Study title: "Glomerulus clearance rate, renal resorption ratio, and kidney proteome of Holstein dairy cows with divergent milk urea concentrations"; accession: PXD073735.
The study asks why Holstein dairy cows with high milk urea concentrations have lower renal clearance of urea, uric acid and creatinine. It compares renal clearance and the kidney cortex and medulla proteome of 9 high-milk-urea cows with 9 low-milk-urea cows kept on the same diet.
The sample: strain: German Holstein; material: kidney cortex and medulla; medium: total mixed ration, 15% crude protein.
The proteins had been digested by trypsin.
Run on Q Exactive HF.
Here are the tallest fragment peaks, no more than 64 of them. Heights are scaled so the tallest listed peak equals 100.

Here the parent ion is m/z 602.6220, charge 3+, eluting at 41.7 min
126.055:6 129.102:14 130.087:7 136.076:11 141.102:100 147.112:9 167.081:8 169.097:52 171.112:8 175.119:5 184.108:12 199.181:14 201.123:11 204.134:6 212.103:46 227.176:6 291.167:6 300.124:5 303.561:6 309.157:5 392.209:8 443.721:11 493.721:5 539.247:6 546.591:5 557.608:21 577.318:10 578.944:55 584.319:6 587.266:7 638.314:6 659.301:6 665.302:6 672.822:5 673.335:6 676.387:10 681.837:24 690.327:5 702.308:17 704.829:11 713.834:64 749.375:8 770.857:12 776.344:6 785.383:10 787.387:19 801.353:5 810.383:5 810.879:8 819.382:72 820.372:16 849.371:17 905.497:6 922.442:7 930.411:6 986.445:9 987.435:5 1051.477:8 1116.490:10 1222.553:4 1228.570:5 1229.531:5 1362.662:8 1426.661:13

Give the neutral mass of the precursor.
That works out to 1804.844 Da: (m/z − 1.00728) × 3.

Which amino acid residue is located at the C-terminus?
That is lysine (K).

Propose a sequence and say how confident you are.
1. APPNPTLEHFYM(ox)TSGK | 99%

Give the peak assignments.
129.102	y1-H2O
130.087	y1-NH3
136.076	immonium Y
141.102	a2
147.112	y1
169.097	b2
184.108	internal-PN-CO
204.134	y2
212.103	internal-PN
291.167	y3
309.157	internal-PPN
392.209	y4
493.721	y8^2+
539.247	y5
546.591	y14^3+
578.944	y15^3+
638.314	y6-CH4SO
665.302	y11^2+
681.837	y12-CH4SO^2+
702.308	y6
704.829	y12-H2O^2+
713.834	y12^2+
770.857	y13^2+
785.383	y7-CH4SO
787.387	y14-CH4SO^2+
810.383	y14-H2O^2+
810.879	y14-NH3^2+
819.382	y14^2+
849.371	y7
922.442	y8-CH4SO
986.445	y8
1051.477	y9-CH4SO
1228.570	y10
1362.662	y12-CH4SO
1426.661	y12